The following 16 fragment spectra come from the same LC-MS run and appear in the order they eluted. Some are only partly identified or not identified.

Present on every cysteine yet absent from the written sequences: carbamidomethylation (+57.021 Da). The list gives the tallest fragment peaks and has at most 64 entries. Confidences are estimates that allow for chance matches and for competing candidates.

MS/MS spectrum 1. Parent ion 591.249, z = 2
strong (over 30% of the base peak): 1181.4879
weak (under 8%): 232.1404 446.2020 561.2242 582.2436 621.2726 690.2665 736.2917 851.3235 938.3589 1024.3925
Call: SRSDDEMEGR, almost certain
Annotated peaks:
- y2, 232.1404
- y5, 621.2726
- y6, 736.2917
- y7, 851.3235
- y8, 938.3589
- b4, 446.2020
- b5, 561.2242
- b6, 690.2665
- parent-H2O++, 582.2436
- parent, 1181.4879

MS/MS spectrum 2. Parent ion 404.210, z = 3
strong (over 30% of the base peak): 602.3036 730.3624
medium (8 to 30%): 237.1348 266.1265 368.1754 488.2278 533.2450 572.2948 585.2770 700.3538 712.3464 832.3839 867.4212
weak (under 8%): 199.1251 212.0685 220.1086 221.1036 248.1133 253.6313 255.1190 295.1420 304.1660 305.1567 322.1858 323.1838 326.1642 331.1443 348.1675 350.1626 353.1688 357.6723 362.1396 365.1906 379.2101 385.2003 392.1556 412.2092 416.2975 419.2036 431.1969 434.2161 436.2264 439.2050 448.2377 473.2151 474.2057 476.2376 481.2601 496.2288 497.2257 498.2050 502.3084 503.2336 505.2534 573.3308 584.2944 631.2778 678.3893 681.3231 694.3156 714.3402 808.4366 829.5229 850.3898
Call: IMVHQPS[Dehydrated]GGFR, highly likely
Annotated peaks:
- y2, 322.1858
- y3, 379.2101
- y4, 436.2264
- y5, 505.2534
- y6, 602.3036
- y7, 730.3624
- y8, 867.4212
- y8++, 434.2161
- b4, 481.2601
- b5++, 305.1567
- y4-NH3, 419.2036
- y5-NH3, 488.2278
- y6-H2O, 584.2944
- y6-NH3, 585.2770
- y7-H2O, 712.3464
- y8-NH3, 850.3898
- internal VH, 237.1348
- internal HQ, 266.1265
- internal QPS[Dehydrated], 295.1420
- internal VHQ, 365.1906
- internal MVH, 368.1754

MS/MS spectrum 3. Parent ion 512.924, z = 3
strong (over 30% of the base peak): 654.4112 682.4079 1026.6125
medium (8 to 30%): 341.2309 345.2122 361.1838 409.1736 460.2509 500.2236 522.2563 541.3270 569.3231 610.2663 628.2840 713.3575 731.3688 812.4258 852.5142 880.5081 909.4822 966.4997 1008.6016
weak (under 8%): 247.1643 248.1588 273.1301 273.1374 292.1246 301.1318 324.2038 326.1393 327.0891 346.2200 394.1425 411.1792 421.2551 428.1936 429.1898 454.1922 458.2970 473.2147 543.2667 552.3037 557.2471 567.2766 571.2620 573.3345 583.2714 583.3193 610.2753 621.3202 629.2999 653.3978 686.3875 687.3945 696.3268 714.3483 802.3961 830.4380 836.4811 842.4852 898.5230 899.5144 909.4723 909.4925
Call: no reliable match

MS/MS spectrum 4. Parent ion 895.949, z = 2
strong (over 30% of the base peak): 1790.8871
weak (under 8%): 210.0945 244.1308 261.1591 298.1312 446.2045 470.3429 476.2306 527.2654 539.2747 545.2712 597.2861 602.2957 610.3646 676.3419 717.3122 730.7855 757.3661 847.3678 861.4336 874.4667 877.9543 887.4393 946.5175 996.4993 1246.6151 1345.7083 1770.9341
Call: AMDKVGN[Deamidated]EGVITVEEAK, highly likely
Annotated peaks:
- y4, 476.2306
- y6, 676.3419
- y12, 1246.6151
- y13, 1345.7083
- b4, 446.2045
- b5, 545.2712
- b6, 602.2957
- b7, 717.3122
- b5-H2O, 527.2654
- parent-NH3++, 887.4393

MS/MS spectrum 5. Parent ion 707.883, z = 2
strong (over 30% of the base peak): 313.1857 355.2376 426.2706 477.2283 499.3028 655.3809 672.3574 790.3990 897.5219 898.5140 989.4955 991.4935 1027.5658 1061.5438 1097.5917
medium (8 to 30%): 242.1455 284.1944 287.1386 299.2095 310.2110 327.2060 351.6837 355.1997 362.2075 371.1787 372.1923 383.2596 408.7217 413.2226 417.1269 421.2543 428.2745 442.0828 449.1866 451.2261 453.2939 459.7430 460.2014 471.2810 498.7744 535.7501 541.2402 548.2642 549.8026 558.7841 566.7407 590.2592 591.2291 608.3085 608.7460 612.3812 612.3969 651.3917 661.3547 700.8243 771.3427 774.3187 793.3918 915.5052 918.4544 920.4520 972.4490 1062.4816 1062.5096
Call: AVALAAQQ[Deamidated]IADGSAK, almost certain
Annotated peaks:
- y4, 362.2075
- y5, 477.2283
- y6, 548.2642
- y7, 661.3547
- y8, 790.3990
- y9, 918.4544
- y10, 989.4955
- y14++, 672.3574
- b3, 242.1455
- b4, 355.2376
- b5, 426.2706
- y5-NH3, 460.2014
- y10-NH3, 972.4490
- internal ALAA, 327.2060

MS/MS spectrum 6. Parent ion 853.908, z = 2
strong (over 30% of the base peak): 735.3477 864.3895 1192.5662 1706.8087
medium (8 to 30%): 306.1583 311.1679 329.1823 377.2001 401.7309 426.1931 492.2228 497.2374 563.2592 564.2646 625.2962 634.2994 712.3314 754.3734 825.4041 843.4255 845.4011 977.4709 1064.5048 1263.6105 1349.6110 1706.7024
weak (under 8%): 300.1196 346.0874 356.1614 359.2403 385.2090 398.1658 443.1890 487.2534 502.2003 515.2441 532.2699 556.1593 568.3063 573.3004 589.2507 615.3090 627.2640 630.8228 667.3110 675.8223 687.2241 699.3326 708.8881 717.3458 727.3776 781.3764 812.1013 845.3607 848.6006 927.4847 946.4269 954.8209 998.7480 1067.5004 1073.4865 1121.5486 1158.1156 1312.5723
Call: EAGVSAQSLETAAN[Deamidated]AMR, almost certain
Annotated peaks:
- y2, 306.1583
- y3, 377.2001
- y4, 492.2228
- y5, 563.2592
- y6, 634.2994
- y7, 735.3477
- y8, 864.3895
- y9, 977.4709
- y10, 1064.5048
- y11, 1192.5662
- y12, 1263.6105
- y13++, 675.8223
- b6, 515.2441
- b9, 843.4255
- y7-H2O, 717.3458
- y13-NH3++, 667.3110
- b5-H2O, 426.1931
- b6-H2O, 497.2374
- b7-H2O, 625.2962
- b8-H2O, 712.3314
- b9-H2O, 825.4041
- a6, 487.2534
- parent-NH3++, 845.4011
- parent, 1706.8087
- internal QSL, 329.1823

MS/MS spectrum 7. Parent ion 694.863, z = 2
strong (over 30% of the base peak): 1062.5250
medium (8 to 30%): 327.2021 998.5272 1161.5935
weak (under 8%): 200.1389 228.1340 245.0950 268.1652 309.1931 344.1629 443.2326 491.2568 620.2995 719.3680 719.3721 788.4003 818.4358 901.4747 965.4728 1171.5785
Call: NLVPM[Oxidation]VVEQTSR, almost certain
Annotated peaks:
- y4, 491.2568
- y5, 620.2995
- y6, 719.3680
- y7, 818.4358
- y8, 965.4728
- y9, 1062.5250
- y10, 1161.5935
- b2, 228.1340
- b3, 327.2021
- y8-CH4SO, 901.4747
- y9-CH4SO, 998.5272
- b3-H2O, 309.1931
- a2, 200.1389
- internal PM[Oxidation], 245.0950
- internal VPM[Oxidation], 344.1629
- internal VPM[Oxidation]V, 443.2326

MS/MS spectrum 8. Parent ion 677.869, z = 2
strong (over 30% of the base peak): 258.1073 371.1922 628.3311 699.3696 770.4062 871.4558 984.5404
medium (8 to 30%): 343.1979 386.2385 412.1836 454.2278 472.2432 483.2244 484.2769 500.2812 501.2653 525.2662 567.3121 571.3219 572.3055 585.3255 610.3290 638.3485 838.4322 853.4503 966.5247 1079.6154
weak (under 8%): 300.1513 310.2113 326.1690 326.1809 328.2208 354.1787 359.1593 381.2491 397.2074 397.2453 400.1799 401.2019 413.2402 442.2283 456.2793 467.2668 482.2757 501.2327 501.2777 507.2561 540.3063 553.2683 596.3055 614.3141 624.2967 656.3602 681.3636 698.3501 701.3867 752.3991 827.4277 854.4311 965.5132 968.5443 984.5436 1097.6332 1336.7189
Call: DAAILTAAGANS[Dehydrated]GLK, highly likely
Annotated peaks:
- y4, 386.2385
- y5, 500.2812
- y6, 571.3219
- y7, 628.3311
- y8, 699.3696
- y9, 770.4062
- y10, 871.4558
- y11, 984.5436
- y12, 1097.6332
- b3, 258.1073
- b4, 371.1922
- b5, 484.2769
- b6, 585.3255
- b7, 656.3602
- y5-H2O, 482.2757
- y7-H2O, 610.3290
- y8-H2O, 681.3636
- y9-H2O, 752.3991
- y10-H2O, 853.4503
- y10-NH3, 854.4311
- y11-H2O, 966.5247
- y12-H2O, 1079.6154
- y12-H2O++, 540.3063
- b6-H2O, 567.3121
- b7-H2O, 638.3485
- a4, 343.1979
- a5, 456.2793
- internal ILT-H2O, 310.2113
- internal ILT, 328.2208
- internal NS[Dehydrated]GL, 354.1787

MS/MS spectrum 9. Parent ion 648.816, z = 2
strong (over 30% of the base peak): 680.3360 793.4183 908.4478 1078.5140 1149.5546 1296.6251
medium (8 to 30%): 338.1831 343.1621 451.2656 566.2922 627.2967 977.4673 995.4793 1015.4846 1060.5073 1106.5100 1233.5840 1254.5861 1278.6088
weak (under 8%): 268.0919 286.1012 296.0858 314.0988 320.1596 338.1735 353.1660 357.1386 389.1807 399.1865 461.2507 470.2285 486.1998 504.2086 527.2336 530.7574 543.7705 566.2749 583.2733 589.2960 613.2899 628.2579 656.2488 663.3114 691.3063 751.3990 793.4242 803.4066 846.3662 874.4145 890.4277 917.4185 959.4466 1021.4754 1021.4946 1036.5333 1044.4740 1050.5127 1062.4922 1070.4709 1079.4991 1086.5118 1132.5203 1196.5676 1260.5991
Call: FAT[Dehydrated]SDLNDLYR, more likely than not; or FATS[Dehydrated]DLNDLYR, less likely
These differ only in where the modification sits.
Annotated peaks (best match):
- y2, 338.1831
- y3, 451.2656
- y4, 566.2922
- y5, 680.3360
- y6, 793.4183
- y7, 908.4478
- y8, 995.4793
- y9, 1078.5140
- y10, 1149.5546
- b4, 389.1807
- b5, 504.2086
- b8, 846.3662
- b9, 959.4466
- y5-NH3, 663.3114
- y7-H2O, 890.4277
- y8-H2O, 977.4673
- y9-H2O, 1060.5073
- y9-H2O++, 530.7574
- y10-NH3, 1132.5203
- y10-H2O++, 566.2749
- b5-H2O, 486.1998
- parent, 1296.6251
- internal T[Dehydrated]SD-H2O, 268.0919
- internal T[Dehydrated]SD, 286.1012
- internal DLN, 343.1621
- internal AT[Dehydrated]SD, 357.1386
- internal T[Dehydrated]SDL, 399.1865

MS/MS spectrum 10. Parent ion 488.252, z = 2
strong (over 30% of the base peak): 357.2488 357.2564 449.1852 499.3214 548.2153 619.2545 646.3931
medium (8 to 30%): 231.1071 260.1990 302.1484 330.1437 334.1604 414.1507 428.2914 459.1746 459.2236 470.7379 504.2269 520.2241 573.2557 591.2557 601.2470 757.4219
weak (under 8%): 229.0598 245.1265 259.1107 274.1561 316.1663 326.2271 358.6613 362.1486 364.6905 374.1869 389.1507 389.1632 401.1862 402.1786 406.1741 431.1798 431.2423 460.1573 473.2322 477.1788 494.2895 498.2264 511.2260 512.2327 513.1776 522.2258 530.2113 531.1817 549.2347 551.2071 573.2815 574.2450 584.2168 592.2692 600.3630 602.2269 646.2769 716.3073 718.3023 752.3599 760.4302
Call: D[Dehydrated]MTFAAPLK, about even; or DMT[Dehydrated]FAAPLK, about even
These differ only in where the modification sits.
Annotated peaks (best match):
- y2, 260.1990
- y3, 357.2488
- y4, 428.2914
- y5, 499.3214
- y6, 646.3931
- b2, 229.0598
- b4, 477.1788
- b5, 548.2153
- b6, 619.2545
- b7, 716.3073
- b4-H2O, 459.1746
- b5-H2O, 530.2113
- b6-H2O, 601.2470
- a4, 449.1852
- a5, 520.2241
- a6, 591.2557

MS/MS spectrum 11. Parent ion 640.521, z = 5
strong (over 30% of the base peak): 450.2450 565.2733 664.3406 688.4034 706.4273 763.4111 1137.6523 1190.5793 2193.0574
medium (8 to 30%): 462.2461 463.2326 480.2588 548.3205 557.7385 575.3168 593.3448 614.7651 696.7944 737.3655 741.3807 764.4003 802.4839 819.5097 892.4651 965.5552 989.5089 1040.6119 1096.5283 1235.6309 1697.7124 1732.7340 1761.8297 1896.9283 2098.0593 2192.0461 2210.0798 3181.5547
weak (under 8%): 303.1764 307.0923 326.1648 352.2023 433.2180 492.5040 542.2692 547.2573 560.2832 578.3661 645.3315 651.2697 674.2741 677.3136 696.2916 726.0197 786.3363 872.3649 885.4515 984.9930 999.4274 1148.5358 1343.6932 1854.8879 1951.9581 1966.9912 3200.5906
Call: QLTHLLIYNN[Deamidated]GEHPHQAQNPEVVDFAGR, about even; or QLTHLLIYN[Deamidated]NGEHPHQAQNPEVVDFAGR, less likely; or QLTHLLIYNNGEHPHQAQ[Deamidated]NPEVVDFAGR, less likely; or QLTHLLIYNNGEHPHQAQN[Deamidated]PEVVDFAGR, less likely
These differ only in where the modification sits.
Annotated peaks (best match):
- y3, 303.1764
- y4, 450.2450
- y5, 565.2733
- y6, 664.3406
- y7, 763.4111
- y8, 892.4651
- y9, 989.5089
- b4, 480.2588
- b5, 593.3448
- b6, 706.4273
- b7, 819.5097
- b16, 1896.9283
- b19, 2210.0798
- b19+++, 737.3655
- y4-NH3, 433.2180
- y5-H2O, 547.2573
- b4-H2O, 462.2461
- b4-NH3, 463.2326
- b7-NH3, 802.4839
- b8-NH3, 965.5552
- b19-H2O, 2192.0461
- b19-NH3, 2193.0574
- b19-H2O++, 1096.5283

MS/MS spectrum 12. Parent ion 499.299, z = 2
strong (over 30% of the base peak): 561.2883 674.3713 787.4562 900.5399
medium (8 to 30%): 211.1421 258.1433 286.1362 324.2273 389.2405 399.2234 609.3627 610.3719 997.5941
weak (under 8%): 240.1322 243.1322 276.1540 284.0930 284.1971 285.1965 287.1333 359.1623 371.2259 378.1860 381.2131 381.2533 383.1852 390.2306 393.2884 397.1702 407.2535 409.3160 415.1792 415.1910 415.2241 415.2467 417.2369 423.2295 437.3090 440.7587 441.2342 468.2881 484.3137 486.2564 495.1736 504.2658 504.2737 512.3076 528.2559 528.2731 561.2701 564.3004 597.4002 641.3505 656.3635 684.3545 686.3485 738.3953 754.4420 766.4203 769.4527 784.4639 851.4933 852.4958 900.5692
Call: PIIIGDIEK, about even; or PILIGDIEK, about even
Mass alone cannot separate the I and L versions.
Annotated peaks (best match):
- y2, 276.1540
- y3, 389.2405
- y4, 504.2658
- y5, 561.2883
- y6, 674.3713
- y7, 787.4562
- y8, 900.5399
- b2, 211.1421
- b3, 324.2273
- b4, 437.3090
- b6, 609.3627
- b8, 851.4933
- y2-H2O, 258.1433
- y3-H2O, 371.2259
- y4-H2O, 486.2564
- y6-H2O, 656.3635
- y7-H2O, 769.4527
- a4, 409.3160
- parent, 997.5941
- internal IE, 243.1322
- internal IIG, 284.1971
- internal IIGD, 399.2234
- internal GDIE, 415.1792

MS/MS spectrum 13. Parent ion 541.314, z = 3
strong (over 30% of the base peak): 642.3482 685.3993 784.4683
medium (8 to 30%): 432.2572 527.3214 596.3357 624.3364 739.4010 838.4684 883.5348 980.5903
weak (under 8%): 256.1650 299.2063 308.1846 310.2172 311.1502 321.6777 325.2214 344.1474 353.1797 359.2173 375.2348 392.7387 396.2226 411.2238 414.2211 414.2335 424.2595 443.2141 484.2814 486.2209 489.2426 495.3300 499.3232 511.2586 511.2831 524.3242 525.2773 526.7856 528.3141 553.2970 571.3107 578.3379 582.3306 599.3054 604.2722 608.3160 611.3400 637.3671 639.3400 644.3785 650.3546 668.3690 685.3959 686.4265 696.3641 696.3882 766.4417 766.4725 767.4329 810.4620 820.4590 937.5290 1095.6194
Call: AKVDLDPVVAS[Dehydrated]IGLSR, highly likely
Annotated peaks:
- y3, 375.2348
- y4, 432.2572
- y7, 685.3993
- y8, 784.4683
- y8++, 392.7387
- y9, 883.5348
- y10, 980.5903
- y11, 1095.6194
- b3, 299.2063
- b4, 414.2335
- b5, 527.3214
- b6, 642.3482
- b6++, 321.6777
- b7, 739.4010
- b8, 838.4684
- b9, 937.5290
- y5-NH3, 528.3141
- y7-NH3, 668.3690
- y8-NH3, 767.4329
- y12-NH3++, 596.3357
- b4-H2O, 396.2226
- b6-H2O, 624.3364
- b8-H2O, 820.4590
- b8-NH3++, 411.2238
- a5, 499.3232
- internal DLD, 344.1474
- internal VDLD, 443.2141

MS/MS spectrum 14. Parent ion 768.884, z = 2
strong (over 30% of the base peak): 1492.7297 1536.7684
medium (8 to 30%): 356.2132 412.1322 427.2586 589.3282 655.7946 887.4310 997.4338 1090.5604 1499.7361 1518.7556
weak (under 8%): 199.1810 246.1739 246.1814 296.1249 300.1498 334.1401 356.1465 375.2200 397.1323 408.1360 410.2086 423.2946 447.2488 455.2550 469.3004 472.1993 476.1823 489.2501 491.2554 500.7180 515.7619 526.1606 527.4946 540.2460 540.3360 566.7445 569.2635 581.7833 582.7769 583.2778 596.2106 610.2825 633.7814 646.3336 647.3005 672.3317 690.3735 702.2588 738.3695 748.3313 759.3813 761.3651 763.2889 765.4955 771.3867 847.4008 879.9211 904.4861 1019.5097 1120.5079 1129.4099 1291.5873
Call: LEGFADDLSTAIQ[Deamidated]R, less likely
Annotated peaks:
- y5, 589.3282
- y8, 904.4861
- y9, 1019.5097
- b3, 300.1498
- b11, 1120.5079
- y8-NH3, 887.4310

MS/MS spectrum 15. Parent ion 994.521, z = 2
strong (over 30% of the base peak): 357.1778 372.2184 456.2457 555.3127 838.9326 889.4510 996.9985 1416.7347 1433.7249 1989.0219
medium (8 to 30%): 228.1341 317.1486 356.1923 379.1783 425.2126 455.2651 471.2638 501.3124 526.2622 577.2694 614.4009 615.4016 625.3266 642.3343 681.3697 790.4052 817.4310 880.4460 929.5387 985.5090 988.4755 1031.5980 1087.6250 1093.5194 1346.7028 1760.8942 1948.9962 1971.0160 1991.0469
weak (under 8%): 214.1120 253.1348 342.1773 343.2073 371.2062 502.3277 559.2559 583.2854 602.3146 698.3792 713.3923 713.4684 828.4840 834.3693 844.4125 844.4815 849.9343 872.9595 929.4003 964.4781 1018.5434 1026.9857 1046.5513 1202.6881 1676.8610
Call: NIQ[Deamidated]VVSGSDGTTDVLNIVR, highly likely
Annotated peaks:
- y4, 501.3124
- y5, 614.4009
- y6, 713.4684
- y7, 828.4840
- y8, 929.5387
- y10, 1087.6250
- y13, 1346.7028
- y14, 1433.7249
- y17, 1760.8942
- b2, 228.1341
- b3, 357.1778
- b4, 456.2457
- b5, 555.3127
- b6, 642.3343
- b6-NH3, 625.3266
- b7-H2O, 681.3697
- parent-H2O++, 985.5090

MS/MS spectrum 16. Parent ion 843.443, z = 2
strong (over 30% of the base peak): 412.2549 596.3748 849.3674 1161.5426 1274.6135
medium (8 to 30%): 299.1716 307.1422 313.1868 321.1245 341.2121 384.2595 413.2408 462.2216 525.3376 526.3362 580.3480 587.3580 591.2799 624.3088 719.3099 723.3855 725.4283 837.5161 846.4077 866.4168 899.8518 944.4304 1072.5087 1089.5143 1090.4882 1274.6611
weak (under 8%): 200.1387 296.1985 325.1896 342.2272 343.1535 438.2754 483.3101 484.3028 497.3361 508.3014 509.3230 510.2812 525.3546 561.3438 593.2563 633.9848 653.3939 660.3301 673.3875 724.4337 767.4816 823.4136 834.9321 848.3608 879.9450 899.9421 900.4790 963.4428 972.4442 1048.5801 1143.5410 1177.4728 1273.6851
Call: AINIIAQLEQ[Deamidated]EESAR, highly likely
Annotated peaks:
- y4, 462.2216
- y5, 591.2799
- y7, 849.3674
- y9, 1090.4882
- y10, 1161.5426
- y11, 1274.6135
- b3, 299.1716
- b4, 412.2549
- b5, 525.3376
- b6, 596.3748
- b7, 724.4337
- b8, 837.5161
- y8-H2O, 944.4304
- y9-H2O, 1072.5087
- y10-H2O, 1143.5410
- a4, 384.2595
- parent-NH3++, 834.9321
- internal IAQ, 313.1868

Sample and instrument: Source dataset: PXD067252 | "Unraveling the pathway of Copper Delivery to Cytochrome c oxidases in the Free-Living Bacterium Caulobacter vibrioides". organism=Caulobacter vibrioides NA1000. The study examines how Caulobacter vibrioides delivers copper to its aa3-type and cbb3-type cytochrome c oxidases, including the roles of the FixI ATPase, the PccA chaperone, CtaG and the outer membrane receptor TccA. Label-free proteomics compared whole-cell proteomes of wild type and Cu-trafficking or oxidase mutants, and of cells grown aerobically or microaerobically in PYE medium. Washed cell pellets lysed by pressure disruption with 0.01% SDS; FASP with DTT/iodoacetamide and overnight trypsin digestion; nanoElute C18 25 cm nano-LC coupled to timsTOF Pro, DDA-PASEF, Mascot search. The sample: strain: NA1000; material: whole cells. Enzymatic digestion was performed using trypsin. Spectra from timsTOF Pro.